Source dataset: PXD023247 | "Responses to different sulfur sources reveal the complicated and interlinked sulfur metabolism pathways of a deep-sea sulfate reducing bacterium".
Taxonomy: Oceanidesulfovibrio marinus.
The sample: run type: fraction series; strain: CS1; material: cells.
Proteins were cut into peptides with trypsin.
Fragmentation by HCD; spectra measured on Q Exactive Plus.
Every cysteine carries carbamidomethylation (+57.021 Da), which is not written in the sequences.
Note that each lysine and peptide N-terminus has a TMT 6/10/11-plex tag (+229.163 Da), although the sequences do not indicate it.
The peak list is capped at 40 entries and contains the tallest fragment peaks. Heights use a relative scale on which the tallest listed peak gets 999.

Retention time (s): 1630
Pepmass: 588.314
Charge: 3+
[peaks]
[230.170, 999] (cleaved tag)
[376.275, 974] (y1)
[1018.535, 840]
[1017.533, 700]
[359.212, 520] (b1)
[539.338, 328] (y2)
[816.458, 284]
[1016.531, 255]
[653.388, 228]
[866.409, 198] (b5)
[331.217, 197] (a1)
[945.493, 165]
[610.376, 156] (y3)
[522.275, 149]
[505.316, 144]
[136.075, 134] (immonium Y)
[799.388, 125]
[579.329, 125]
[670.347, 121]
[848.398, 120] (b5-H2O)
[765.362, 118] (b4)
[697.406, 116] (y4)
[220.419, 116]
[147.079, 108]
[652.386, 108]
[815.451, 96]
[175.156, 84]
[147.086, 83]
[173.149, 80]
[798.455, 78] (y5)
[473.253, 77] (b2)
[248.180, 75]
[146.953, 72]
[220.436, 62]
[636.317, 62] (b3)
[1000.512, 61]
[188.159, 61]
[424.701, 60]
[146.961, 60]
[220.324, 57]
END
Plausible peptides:
1. ENYETVTSAYK (0.99)
Modifications: only the fixed ones | Elemental formula: C73[13C]8H125N15[15N]2O26 | Theoretical neutral mass: 1761.9191 Da | Intensity explained: 49% | Cleavages seen: 10 of 10 | Order taken from the database: none